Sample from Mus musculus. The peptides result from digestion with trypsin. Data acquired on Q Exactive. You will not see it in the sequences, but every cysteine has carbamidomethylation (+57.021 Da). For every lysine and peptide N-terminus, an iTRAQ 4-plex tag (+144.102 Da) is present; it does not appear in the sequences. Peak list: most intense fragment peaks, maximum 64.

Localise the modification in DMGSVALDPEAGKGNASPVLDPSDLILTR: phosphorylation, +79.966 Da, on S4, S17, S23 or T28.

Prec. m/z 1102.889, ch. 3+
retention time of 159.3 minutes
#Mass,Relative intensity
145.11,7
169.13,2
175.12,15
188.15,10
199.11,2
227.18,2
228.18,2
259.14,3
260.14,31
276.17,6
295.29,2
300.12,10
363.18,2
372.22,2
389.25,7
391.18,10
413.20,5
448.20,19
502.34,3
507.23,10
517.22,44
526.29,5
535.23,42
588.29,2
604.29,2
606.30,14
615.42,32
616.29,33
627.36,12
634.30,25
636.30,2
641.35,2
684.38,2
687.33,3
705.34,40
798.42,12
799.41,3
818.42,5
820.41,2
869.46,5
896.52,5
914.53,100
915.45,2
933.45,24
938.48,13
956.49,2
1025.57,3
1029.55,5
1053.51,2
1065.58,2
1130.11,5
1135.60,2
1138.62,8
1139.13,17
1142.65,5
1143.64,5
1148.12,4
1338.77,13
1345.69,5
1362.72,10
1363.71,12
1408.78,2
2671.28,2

With the modification on S17 there is a fit to y8 at 914.53, y9 at 1029.55 and y12 at 1338.77; with it on S23 there is not. The evidence from y5 at 615.42, y8 at 914.53 and y12 at 1338.77 fits S17 and not T28. The fragment evidence, b4 at 535.23, b5 at 634.30 and b6 at 705.34, agrees with S17 but not with S4. The modification is on S17: DMGSVALDPEAGKGNAS[+79.9663]PVLDPSDLILTR.

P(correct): 99%
Matched peaks:
145.11 tag ion
175.12 y1
227.18 LI internal
259.14 y2-NH3
260.14 b1
276.17 y2
300.12 DPS internal
363.18 a2
372.22 y3-NH3
389.25 y3
391.18 b2
413.20 LDPS internal
448.20 b3
502.34 y4
507.23 a4
517.22 b4-H2O
526.29 PSDLI internal
535.23 b4
606.30 a5
615.42 y5
616.29 b5-H2O
627.36 PEAGK internal
634.30 b5
684.38 PEAGKG internal
687.33 b6-H2O
705.34 b6
818.42 b7
896.52 y8-H2O
914.53 y8
933.45 b8
1025.57 y19-H3PO4++
1029.55 y9
1138.62 y21-H3PO4++
1139.13 y21-H3PO4++ isotope
1142.65 y10
1143.64 y10 isotope
1338.77 y12